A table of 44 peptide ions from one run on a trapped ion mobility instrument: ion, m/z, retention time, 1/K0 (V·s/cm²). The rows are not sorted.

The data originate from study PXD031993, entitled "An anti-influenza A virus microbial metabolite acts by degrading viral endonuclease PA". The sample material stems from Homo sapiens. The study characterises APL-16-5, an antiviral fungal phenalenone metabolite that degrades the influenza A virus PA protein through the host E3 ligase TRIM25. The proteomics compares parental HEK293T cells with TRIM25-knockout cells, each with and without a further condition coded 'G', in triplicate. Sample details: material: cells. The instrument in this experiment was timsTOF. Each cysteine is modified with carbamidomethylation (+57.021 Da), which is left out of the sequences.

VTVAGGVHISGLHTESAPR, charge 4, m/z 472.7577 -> 1/K0 0.883, RT 31.4 min
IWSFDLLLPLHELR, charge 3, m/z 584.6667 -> 1/K0 0.895, RT 88.6 min
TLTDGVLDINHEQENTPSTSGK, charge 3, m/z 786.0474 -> 1/K0 0.933, RT 40.3 min
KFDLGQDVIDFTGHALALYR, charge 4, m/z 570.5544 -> 1/K0 0.850, RT 83.8 min
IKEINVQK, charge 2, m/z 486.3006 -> 1/K0 0.853, RT 10.2 min
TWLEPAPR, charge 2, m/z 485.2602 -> 1/K0 0.825, RT 35.8 min
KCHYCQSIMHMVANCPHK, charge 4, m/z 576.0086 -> 1/K0 0.832, RT 22.3 min
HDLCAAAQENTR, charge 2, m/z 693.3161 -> 1/K0 0.974, RT 9.0 min
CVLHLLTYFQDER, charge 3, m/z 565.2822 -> 1/K0 0.823, RT 68.0 min
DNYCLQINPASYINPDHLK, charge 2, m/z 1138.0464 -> 1/K0 1.255, RT 67.8 min
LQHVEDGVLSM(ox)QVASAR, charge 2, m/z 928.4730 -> 1/K0 1.139, RT 31.4 min
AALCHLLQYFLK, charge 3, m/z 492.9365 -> 1/K0 0.777, RT 80.6 min
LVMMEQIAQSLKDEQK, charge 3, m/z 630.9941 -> 1/K0 0.882, RT 62.0 min
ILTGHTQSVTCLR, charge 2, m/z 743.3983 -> 1/K0 1.034, RT 23.3 min
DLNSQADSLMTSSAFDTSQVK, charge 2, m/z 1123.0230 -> 1/K0 1.254, RT 62.0 min
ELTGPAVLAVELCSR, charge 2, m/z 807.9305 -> 1/K0 1.077, RT 71.1 min
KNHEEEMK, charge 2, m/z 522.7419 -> 1/K0 0.862, RT 2.1 min
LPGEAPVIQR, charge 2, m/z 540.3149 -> 1/K0 0.870, RT 30.0 min
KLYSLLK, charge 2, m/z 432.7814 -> 1/K0 0.816, RT 28.6 min
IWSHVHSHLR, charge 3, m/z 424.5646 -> 1/K0 0.756, RT 8.6 min
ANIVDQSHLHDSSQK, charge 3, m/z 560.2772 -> 1/K0 0.811, RT 11.2 min
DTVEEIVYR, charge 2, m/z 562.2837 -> 1/K0 0.900, RT 40.4 min
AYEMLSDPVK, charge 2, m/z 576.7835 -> 1/K0 0.900, RT 39.6 min
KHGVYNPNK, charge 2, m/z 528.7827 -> 1/K0 0.859, RT 6.4 min
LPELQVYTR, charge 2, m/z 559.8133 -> 1/K0 0.898, RT 45.8 min
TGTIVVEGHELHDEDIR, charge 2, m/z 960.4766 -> 1/K0 1.218, RT 31.2 min
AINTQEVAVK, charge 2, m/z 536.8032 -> 1/K0 0.859, RT 19.5 min
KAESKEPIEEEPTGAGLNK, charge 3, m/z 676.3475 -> 1/K0 0.873, RT 16.0 min
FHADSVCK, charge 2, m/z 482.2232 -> 1/K0 0.816, RT 8.1 min
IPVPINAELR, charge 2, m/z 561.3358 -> 1/K0 0.895, RT 50.9 min
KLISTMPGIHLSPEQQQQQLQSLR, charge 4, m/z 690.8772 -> 1/K0 0.957, RT 51.5 min
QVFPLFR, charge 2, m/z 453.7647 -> 1/K0 0.834, RT 61.7 min
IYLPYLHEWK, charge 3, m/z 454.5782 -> 1/K0 0.787, RT 61.6 min
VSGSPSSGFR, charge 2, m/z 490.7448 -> 1/K0 0.805, RT 12.7 min
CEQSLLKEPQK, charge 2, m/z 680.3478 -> 1/K0 0.986, RT 15.9 min
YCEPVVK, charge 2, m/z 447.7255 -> 1/K0 0.865, RT 16.2 min
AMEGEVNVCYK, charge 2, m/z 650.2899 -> 1/K0 0.944, RT 27.4 min
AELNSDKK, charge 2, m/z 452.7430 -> 1/K0 0.796, RT 4.1 min
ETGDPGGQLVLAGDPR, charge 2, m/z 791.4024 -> 1/K0 1.028, RT 39.4 min
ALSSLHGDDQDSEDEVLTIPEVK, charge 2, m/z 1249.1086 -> 1/K0 1.311, RT 56.0 min
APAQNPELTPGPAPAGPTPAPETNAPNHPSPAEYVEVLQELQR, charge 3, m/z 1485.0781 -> 1/K0 1.226, RT 77.0 min
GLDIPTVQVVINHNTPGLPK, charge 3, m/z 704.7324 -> 1/K0 0.917, RT 69.2 min
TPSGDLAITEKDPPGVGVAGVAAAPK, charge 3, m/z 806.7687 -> 1/K0 1.119, RT 47.9 min
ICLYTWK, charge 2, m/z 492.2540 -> 1/K0 0.835, RT 49.7 min